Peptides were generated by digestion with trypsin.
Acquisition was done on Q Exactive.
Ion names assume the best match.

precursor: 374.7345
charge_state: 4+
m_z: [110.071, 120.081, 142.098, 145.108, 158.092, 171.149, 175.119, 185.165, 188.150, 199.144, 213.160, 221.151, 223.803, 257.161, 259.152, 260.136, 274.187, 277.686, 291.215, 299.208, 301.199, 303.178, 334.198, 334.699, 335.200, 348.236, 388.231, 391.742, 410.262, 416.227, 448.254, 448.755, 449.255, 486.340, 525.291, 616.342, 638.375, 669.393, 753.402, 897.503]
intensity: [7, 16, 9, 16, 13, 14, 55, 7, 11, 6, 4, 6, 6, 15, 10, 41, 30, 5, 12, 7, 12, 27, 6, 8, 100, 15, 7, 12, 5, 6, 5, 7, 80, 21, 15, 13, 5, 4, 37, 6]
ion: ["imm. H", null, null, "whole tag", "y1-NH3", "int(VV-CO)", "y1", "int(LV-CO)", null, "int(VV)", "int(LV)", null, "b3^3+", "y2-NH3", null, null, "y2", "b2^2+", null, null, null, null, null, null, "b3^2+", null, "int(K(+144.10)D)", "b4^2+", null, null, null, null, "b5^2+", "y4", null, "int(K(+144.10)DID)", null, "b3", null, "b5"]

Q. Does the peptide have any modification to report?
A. Yes, this peptide carries an iTRAQ 4-plex tag on the N-terminus and an iTRAQ 4-plex tag on K2.

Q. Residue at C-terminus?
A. Arginine, written R.

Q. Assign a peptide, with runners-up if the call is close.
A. (+144.10)-HK(+144.10)DIDILVVR (confident)

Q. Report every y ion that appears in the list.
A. y1, y2 and y4.

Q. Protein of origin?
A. Probable isocitrate dehydrogenase [NAD] gamma 2, mitochondrial (Q8BPC6), residues 155 to 164.